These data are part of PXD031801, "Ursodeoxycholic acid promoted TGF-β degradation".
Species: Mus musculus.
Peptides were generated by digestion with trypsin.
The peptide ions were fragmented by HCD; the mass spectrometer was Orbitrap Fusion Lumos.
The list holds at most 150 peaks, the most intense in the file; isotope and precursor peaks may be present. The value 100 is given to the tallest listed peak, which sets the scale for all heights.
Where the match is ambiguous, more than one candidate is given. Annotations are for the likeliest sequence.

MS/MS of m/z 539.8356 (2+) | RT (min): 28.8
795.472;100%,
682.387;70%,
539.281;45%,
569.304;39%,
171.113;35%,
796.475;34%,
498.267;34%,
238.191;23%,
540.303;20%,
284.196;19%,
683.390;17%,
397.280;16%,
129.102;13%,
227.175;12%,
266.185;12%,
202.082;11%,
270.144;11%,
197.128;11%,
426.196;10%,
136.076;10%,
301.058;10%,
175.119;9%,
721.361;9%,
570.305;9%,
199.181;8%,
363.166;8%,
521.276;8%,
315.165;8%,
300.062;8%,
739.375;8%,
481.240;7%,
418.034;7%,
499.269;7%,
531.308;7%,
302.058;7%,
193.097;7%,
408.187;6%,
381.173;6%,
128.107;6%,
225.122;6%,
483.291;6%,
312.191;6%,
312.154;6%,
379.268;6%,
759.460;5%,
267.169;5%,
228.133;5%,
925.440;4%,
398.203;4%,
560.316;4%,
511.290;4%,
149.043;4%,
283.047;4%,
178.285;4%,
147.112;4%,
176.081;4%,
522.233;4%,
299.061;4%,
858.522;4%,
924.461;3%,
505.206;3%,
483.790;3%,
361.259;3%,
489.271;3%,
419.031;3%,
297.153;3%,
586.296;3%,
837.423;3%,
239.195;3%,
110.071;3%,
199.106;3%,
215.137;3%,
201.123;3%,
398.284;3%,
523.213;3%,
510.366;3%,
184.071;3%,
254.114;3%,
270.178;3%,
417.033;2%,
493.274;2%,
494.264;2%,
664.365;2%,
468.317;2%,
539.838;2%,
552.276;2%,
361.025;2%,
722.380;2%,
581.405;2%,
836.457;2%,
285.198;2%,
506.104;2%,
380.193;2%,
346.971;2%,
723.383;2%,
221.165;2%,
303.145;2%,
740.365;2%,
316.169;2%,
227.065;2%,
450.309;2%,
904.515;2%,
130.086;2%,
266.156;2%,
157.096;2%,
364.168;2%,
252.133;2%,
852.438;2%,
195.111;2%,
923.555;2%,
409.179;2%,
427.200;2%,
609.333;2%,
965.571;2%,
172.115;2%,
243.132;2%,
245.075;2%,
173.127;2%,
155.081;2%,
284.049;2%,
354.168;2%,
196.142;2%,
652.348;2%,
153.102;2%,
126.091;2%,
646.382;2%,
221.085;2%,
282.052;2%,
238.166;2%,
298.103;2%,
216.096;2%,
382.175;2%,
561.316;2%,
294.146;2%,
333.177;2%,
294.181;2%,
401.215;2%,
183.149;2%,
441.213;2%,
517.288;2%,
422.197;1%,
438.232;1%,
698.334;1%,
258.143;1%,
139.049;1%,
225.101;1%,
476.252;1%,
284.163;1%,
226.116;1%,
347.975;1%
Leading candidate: none found